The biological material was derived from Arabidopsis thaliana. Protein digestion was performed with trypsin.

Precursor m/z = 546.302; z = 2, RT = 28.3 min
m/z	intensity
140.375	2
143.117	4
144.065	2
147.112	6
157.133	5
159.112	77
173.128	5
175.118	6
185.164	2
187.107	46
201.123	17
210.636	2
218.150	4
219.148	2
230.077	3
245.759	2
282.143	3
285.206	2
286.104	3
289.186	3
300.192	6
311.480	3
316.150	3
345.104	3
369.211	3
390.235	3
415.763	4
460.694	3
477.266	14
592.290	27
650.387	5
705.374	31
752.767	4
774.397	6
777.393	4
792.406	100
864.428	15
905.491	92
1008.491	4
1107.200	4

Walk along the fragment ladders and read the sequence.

The neutral mass calculated from the precursor m/z 546.302 and charge 2+ is 1090.589 Da.

y-ion series, C-terminus onward, starting at 19.018 (water plus a proton):
y1 147.112: +128.094 = K
y2 218.150: +71.038 = A
y3 289.186: +71.036 = A
y4 390.235: +101.049 = T
y5 477.266: +87.031 = S
y6 592.290: +115.024 = D
y7 705.374: +113.084 = L/I
y8 792.406: +87.032 = S
y9 905.491: +113.085 = L/I
From the last y ion to the whole peptide (MH+): 186.11 = tentatively S + V, order unknown

From the N-terminus, the b series, with one proton (1.007) as its origin:
b2 187.107: +186.100 = tentatively S + V, order unknown
b3 300.192: +113.085 = L/I

The steps fix (186.100 Da)LSLDSTAAK, where a mass stands for residues that they leave open. Each L may be isoleucine.

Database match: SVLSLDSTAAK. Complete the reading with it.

- SV: calculated 186.100, observed 186.100
Whole peptide: calculated 1090.587 Da, measured 1090.589.

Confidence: near certain
Fragment assignments:
mz,ion
147.112,y1
159.112,a2
187.107,b2
201.123,y2-NH3
218.150,y2
289.186,y3
300.192,b3
316.150,internal-SLD
369.211,b4-H2O
390.235,y4
477.266,y5
592.290,y6
705.374,y7
774.397,y8-H2O
792.406,y8
905.491,y9